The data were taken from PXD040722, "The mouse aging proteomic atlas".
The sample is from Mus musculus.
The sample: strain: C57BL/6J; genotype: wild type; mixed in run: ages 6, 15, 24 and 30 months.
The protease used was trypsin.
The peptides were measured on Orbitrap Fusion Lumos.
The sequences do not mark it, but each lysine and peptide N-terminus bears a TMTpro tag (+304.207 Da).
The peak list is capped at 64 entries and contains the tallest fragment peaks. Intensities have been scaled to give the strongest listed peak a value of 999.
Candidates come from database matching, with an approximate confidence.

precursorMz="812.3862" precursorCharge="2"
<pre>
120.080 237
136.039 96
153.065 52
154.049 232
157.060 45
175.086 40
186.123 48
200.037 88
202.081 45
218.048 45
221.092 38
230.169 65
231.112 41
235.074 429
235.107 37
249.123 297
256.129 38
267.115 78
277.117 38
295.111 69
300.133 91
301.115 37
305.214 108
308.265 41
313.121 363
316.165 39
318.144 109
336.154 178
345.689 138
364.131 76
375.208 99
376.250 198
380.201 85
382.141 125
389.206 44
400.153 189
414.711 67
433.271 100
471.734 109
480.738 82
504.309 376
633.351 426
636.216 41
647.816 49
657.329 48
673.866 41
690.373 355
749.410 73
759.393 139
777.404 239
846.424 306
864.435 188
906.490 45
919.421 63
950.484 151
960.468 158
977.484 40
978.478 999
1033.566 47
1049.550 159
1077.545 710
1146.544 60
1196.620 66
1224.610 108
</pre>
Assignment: AGAEGSSNVFSM[Oxidation]F
Confidence in the match: 0.99
Modifications: oxidation on M12
Elemental formula: C64[13C]7H107N15[15N]2O24S
Calculated monoisotopic mass: 1622.7571 Da
Mass error: +0.5 ppm
Intensity explained: 74%
From protein: Myosin regulatory light chain 11 (Myl11, P97457)
Protein positions: 10-22
Protein's organism: Mus musculus
Peptide ends: one end was not made by the enzyme
Order not fixed by the main ion series: M12-F13
Explained peaks: 120.080 (imm(F)); 202.081 (internal-SN); 235.074 (internal-SM[Oxidation]); 235.107 (internal-FS); 249.123 (y2-CH4SO); 295.111 (y2-H2O); 305.214 (whole tag); 313.121 (y2); 336.154 (y3-CH4SO); 376.250 (b1); 382.141 (y3-H2O); 400.153 (y3); 433.271 (b2); 504.309 (b3); 633.351 (b4); 690.373 (b5); 749.410 (a6); 759.393 (b6-H2O); 777.404 (b6); 846.424 (b7-H2O); 864.435 (b7); 950.484 (a8); 960.468 (b8-H2O); 978.478 (b8); 1049.550 (a9); 1077.545 (b9); 1196.620 (a10); 1224.610 (b10)